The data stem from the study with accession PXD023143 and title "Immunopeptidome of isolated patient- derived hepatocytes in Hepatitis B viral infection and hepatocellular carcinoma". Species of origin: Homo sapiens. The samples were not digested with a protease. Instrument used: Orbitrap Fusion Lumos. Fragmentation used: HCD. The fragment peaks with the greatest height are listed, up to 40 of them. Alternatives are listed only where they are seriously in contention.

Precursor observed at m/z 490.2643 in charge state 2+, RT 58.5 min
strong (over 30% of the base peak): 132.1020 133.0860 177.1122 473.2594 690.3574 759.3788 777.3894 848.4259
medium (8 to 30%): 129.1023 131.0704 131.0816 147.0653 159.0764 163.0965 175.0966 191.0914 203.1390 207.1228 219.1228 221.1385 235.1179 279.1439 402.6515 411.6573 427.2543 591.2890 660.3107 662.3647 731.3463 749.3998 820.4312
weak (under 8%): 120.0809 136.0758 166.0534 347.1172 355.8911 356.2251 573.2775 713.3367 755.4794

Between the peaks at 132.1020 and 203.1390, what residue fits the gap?
The step is 71.0370; alanine (A) has residue mass 71.0371 and matches it.

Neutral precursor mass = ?
Result 978.514 Da; calc: (m/z − 1.00728) × 2.

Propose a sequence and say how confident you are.
* ARDFTVSAL (confidence 0.98)

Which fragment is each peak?
132.10 = y1, 203.14 = y2, 591.29 = b5, 690.36 = b6, 777.39 = b7, 848.43 = b8, 573.28 = b5-H2O, 759.38 = b7-H2O, 662.36 = a6, 749.40 = a7, 820.43 = a8, 120.08 = F immonium

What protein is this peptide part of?
Eukaryotic initiation factor 4A-II (EIF4A2, Q14240), residues 295 to 303.

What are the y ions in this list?
y1 and y2.